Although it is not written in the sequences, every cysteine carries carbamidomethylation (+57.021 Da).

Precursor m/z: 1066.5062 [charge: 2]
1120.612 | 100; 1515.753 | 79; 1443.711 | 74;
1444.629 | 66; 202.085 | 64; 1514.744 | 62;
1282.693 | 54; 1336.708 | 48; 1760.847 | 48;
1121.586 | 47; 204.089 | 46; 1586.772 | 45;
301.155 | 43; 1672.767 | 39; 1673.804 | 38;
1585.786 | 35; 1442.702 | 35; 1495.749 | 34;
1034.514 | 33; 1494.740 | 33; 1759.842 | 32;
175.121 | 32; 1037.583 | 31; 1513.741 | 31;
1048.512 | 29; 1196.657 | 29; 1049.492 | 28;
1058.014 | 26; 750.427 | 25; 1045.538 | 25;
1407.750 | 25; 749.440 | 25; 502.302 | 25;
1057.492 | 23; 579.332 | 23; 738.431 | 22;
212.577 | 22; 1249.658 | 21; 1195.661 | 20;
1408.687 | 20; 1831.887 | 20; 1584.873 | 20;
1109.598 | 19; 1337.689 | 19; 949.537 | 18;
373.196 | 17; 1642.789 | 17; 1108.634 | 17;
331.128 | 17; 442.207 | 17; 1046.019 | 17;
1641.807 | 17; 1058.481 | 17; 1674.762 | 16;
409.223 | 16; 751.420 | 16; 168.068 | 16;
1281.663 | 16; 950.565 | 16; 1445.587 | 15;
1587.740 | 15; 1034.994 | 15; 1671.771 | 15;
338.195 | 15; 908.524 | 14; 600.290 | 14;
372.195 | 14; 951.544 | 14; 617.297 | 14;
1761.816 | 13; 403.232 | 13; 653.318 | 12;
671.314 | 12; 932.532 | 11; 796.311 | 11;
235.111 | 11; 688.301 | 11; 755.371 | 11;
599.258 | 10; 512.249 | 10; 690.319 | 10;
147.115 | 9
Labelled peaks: 175.121 y1 | 403.232 y3 | 502.302 y4 | 738.431 y6 | 908.524 y8 | 1120.612 y10 | 1249.658 y11 | 1336.708 y12 | 1407.750 y13 | 1494.740 y14 | 1641.807 y15 | 331.128 b4 | 796.311 b8 | 1057.492 precursor-H2O(2+) | 1495.749 y14 iso1
Putative IDs:
* DSGACFSASEPDAVHVVLDR 0.99
PTMs: only the fixed ones | Mass error: +15.9 ppm | From protein: Glutamine amidotransferase-like class 1 domain-containing protein 1 (GATD1, Q8NB37) | Position in protein: 175-194 | Species: Homo sapiens | Observed mass: 2130.998 Da | Order not shown by the fragments: D1-A4, P11-D12, A13-V14, H15-V16, L18-D19
Likely co-fragmented peptide: SNVASSAACSSASSLGLGLAYR, 2+, precursor 1065.04. Ions: 202.085 b2 | 409.223 y3 | 579.332 y5 | 617.297 b7 | 749.440 y7

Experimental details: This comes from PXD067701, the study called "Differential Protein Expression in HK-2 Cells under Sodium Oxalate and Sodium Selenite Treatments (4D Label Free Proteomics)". Sample organism: Homo sapiens. Conditions of this sample: strain: HK-2; material: cells; treatment: sodium oxalate. Proteins were subjected to digestion with trypsin. Data were collected with HCD fragmentation on Q Exactive.